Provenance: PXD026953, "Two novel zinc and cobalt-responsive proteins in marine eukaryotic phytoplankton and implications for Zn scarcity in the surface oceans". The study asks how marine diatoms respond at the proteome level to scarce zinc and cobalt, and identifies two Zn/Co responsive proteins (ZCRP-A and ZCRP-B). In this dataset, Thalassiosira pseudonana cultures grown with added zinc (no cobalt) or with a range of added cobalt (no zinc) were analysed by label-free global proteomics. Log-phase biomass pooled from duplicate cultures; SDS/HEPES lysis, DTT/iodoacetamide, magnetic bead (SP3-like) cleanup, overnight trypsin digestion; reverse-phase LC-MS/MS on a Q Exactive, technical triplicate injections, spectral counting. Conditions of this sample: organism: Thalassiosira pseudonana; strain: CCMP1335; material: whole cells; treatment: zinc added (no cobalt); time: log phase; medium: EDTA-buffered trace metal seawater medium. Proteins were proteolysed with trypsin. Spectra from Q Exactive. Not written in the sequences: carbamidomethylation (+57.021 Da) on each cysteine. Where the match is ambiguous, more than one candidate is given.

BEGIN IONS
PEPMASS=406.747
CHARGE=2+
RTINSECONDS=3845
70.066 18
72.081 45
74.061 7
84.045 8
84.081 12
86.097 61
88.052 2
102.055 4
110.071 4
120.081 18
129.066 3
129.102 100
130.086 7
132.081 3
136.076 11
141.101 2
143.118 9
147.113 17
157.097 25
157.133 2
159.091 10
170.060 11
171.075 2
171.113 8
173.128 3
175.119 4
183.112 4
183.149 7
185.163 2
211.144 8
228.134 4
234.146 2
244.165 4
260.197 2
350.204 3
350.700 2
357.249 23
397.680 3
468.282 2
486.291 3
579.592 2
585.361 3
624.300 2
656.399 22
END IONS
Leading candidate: GVAEVLPK
Conf.: 85%
Could also be: none in contention
Mods: none
Intensity explained: 78%
Bonds covered: 5 of 7
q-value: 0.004
Source protein: 26S proteasome regulatory subunit Rpn2 26S subunit, non-atpase (RPN2, B8LBP1)
Protein positions: 398-405
Peptide ends: one end was not made by the enzyme
Residues the ladder does not order: G1-V2, E4-V5
Labelled peaks: 147.113 [y1] | 244.165 [y2] | 357.249 [y3] | 585.361 [y5] | 656.399 [y6] | 157.097 [b2] | 228.134 [b3] | 130.086 [y1-NH3] | 129.102 [a2] | 143.118 [internal VA-CO] | 171.113 [internal VA] | 183.149 [internal LP-CO] | 211.144 [internal LP] | 70.066 [imm. P] | 72.081 [imm. V] | 84.045 [imm. E-H2O] | 84.081 [imm. K-NH3] | 86.097 [imm. L/I] | 102.055 [imm. E]